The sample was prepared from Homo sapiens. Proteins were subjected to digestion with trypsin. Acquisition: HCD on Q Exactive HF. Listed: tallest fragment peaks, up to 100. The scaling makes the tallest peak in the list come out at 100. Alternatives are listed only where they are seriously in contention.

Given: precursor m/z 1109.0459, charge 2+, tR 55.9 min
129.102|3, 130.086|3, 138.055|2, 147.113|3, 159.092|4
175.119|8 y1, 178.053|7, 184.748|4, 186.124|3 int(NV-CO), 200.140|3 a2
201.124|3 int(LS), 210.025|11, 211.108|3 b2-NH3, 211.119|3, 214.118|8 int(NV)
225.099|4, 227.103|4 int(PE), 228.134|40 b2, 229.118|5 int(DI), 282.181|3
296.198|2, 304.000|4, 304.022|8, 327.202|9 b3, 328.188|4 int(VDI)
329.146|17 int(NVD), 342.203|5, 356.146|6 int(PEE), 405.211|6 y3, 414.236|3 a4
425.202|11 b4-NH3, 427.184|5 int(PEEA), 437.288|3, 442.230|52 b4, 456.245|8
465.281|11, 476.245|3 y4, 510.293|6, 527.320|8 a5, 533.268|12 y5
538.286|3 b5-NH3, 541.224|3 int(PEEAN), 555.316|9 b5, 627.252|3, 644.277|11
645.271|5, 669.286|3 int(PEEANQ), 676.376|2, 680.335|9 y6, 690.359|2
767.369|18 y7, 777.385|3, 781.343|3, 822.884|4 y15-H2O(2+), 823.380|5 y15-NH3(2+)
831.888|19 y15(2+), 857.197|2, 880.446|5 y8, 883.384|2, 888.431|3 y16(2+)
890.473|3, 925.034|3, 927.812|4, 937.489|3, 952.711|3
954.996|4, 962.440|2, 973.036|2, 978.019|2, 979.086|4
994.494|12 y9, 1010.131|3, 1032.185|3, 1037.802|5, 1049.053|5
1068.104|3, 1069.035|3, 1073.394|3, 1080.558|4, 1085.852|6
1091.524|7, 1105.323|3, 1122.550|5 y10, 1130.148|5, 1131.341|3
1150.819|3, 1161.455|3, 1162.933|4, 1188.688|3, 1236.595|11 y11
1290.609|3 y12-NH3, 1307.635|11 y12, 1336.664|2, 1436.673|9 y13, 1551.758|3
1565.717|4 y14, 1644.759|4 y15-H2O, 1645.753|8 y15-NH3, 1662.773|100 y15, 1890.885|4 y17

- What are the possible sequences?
  - INVDIPEEANQNLSFGATER	high, 99%

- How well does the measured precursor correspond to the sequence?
  Expected m/z 1109.0427; deviation +2.8 ppm.

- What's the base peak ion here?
  Ion: y15. m/z: 1662.773. Corresponds to the last 15 residues (PEEANQNLSFGATER), charge 1+.

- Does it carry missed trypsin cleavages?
  No.

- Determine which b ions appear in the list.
  b2, b3, b4 and b5.